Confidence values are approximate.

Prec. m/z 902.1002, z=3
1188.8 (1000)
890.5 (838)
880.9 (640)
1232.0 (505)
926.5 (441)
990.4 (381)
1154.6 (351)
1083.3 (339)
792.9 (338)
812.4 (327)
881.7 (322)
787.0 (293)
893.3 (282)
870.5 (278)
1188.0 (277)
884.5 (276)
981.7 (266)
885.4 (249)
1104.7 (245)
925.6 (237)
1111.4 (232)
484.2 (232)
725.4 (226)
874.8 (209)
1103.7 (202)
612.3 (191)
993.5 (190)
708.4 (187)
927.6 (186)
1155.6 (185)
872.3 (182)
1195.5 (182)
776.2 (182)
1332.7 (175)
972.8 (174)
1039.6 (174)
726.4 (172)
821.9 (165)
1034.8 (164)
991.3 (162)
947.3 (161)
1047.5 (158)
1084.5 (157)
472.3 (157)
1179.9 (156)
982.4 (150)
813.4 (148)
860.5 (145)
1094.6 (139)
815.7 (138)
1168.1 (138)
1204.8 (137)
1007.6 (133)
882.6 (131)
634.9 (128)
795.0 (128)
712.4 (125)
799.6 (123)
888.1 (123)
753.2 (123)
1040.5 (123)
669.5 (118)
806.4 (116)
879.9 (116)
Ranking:
  ELSPLWEMHQEGIDLNSIQWAAH 99%
Precursor error: +1.3 ppm; Matched intensity: 38%; Protein match: Cysteine desulfurase IscS (iscS, A0A1E7YX73); Species: Acidithiobacillus caldus
Peak identities: 880.9 -> b15-H2O²⁺, 1232.0 -> y21²⁺, 926.5 -> y8, 990.4 -> b17²⁺ or y17²⁺, 1154.6 -> y10, 1083.3 -> y18²⁺, 812.4 -> y7, 1188.0 -> y20²⁺, 925.6 -> y16²⁺, 1111.4 -> b19²⁺, 484.2 -> y4, 725.4 -> y6, 612.3 -> y5, 708.4 -> b6-H2O or y6-NH3, 927.6 -> y8 13C, 1155.6 -> y10 13C, 776.2 -> b13²⁺, 1039.6 -> y9, 947.3 -> b16²⁺, 813.4 -> y7 13C, 1040.5 -> y9 13C

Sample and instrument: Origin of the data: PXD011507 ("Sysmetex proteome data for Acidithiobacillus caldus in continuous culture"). The biological material was derived from Acidithiobacillus caldus. Sample conditions: strain: DSM 8584; genome: GCF_000175575.2; setting: axenic continuous culture, 38 °C; medium: Mackintosh basal salt medium with 5 mM potassium tetrathionate, pH 2.0. The digesting enzyme was trypsin. Which instrument and fragmentation? LTQ Orbitrap Elite and CID. Fragment m/z values are accurate only to about 0.5.